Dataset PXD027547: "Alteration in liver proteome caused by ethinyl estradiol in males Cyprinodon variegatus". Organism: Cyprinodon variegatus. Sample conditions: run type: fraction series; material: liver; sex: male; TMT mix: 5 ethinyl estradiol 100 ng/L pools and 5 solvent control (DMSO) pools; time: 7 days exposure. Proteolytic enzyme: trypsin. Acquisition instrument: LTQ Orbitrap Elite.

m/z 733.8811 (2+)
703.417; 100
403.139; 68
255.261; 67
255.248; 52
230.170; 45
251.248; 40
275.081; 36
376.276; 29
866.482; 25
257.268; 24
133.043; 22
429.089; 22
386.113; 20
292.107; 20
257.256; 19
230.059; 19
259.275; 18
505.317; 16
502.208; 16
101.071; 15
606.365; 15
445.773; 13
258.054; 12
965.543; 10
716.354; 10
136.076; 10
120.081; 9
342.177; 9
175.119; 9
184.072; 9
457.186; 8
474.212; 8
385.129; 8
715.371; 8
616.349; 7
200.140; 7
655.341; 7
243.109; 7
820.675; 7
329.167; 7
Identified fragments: {"y1 +K[TMT6plex]": 376.28, "y2 +E": 505.32, "y3 +T": 606.37, "y4 +P": 703.42, "y5 +Y": 866.48, "y6 +V": 965.54, "b2 +C[Carbamidomethyl]N": 275.08, "b3 +Q": 403.14, "b4 +V": 502.21, "b2-NH3": 258.05, "b3-H2O": 385.13, "b3-NH3": 386.11, "a1": 133.04, "a4": 474.21, "int. NQ": 243.11, "int. NQV": 342.18, "Imm-Q": 101.07, "Imm-Y": 136.08, "tag ion": 230.17}
Possible peptides:
* C[Carbamidomethyl]NQVVYPTEK[TMT6plex], near certain, 99%
Modifications: carbamidomethylation on C1 and a TMT 6/10/11-plex tag on K10
Elemental formula: C61[13C]4H104N15[15N]O20S
Precursor error: +2.6 ppm
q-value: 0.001
Order not fixed by the main ion series: C1-N2